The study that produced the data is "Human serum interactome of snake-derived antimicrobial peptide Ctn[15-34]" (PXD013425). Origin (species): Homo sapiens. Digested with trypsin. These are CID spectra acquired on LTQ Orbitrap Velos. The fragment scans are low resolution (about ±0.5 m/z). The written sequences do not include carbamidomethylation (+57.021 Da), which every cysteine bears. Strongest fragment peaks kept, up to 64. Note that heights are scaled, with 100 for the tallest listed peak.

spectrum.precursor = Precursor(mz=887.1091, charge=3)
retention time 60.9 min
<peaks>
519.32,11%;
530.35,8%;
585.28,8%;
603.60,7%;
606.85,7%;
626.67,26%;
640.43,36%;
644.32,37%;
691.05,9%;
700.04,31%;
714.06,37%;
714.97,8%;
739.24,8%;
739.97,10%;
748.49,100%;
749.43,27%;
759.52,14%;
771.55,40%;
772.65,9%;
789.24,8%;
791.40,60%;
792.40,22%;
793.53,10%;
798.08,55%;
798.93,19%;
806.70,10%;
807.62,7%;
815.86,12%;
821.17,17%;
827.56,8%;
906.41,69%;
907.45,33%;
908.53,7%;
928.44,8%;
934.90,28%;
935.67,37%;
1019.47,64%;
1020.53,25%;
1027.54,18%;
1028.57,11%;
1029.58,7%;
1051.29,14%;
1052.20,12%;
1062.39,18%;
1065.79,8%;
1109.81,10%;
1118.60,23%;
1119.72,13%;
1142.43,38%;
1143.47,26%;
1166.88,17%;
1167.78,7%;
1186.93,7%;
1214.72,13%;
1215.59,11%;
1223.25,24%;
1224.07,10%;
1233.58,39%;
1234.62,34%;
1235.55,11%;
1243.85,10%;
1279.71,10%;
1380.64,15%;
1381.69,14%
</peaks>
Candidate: TILDDLRAEDHFS[+27.9949]VIDFNQNIR
Posterior probability: 0.90
Mods: formylation on S13
Monoisotopic mass: 2658.3038 Da
Bond coverage: 14 of 21
Source protein: Inter-alpha-trypsin inhibitor heavy chain H2 (ITIH2, P19823)
Species: Homo sapiens
Stretches of unproven order: T1-I2, D5-R7, A8-E9, Q19-R22
Annotated peaks:
<peaks>
519.32,11% = unassigned;
530.35,8% = y4;
585.28,8% = unassigned;
603.60,7% = unassigned;
606.85,7% = unassigned;
626.67,26% = unassigned;
640.43,36% = b11²⁺;
644.32,37% = y5;
691.05,9% = y11²⁺;
700.04,31% = unassigned;
714.06,37% = b12²⁺;
714.97,8% = unassigned;
739.24,8% = unassigned;
739.97,10% = y18³⁺;
748.49,100% = unassigned;
749.43,27% = unassigned;
759.52,14% = y12²⁺;
771.55,40% = b13²⁺;
772.65,9% = unassigned;
789.24,8% = unassigned;
791.40,60% = y6;
792.40,22% = y6+i;
793.53,10% = unassigned;
798.08,55% = unassigned;
798.93,19% = unassigned;
806.70,10% = unassigned;
807.62,7% = unassigned;
815.86,12% = y20³⁺;
821.17,17% = b14²⁺;
827.56,8% = b7;
906.41,69% = y7;
907.45,33% = y7+i;
908.53,7% = unassigned;
928.44,8% = unassigned;
934.90,28% = b16²⁺;
935.67,37% = unassigned;
1019.47,64% = y8;
1020.53,25% = y8+i;
1027.54,18% = b9;
1028.57,11% = b9+i;
1029.58,7% = unassigned;
1051.29,14% = unassigned;
1052.20,12% = unassigned;
1062.39,18% = unassigned;
1065.79,8% = b18²⁺;
1109.81,10% = unassigned;
1118.60,23% = y9;
1119.72,13% = y9+i;
1142.43,38% = b10;
1143.47,26% = b10+i;
1166.88,17% = y19²⁺;
1167.78,7% = unassigned;
1186.93,7% = unassigned;
1214.72,13% = unassigned;
1215.59,11% = unassigned;
1223.25,24% = y20²⁺;
1224.07,10% = unassigned;
1233.58,39% = y10;
1234.62,34% = y10+i;
1235.55,11% = unassigned;
1243.85,10% = unassigned;
1279.71,10% = y21²⁺ or b11;
1380.64,15% = y11;
1381.69,14% = y11+i
</peaks>